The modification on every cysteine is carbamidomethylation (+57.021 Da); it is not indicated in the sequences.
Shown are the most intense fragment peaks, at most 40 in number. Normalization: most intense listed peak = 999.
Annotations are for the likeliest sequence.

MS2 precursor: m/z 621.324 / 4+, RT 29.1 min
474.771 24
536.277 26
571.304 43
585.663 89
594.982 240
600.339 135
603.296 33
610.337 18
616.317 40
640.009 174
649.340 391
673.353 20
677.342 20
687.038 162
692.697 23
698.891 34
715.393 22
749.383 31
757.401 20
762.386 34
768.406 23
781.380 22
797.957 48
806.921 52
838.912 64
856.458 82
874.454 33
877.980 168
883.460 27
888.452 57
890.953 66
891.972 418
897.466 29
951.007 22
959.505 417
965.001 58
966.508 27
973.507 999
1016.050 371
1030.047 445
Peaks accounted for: 536.277 b(5) | 673.353 b(6) | 856.458 b(14)^2 | 571.304 b(14)^3 | 891.972 b(15)^2 | 594.982 b(15)^3 | 973.507 b(16)^2 | 649.340 b(16)^3 | 1030.047 b(17)^2 | 687.038 b(17)^3 | 883.460 b(15)-NH3^2 | 965.001 b(16)-NH3^2
Putative peptide: AVVHEHREELQRLNAYIQGGY
Assignment confidence: leaning
Competing matches: none
Neutral mass: 2481.267 Da

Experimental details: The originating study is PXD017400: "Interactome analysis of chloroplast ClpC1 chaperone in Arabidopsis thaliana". The material is from Arabidopsis thaliana. Recorded for this sample: material: rosette leaf, StrepTactin affinity eluate. Protease for the digest: trypsin. Instrument of acquisition: Q Exactive.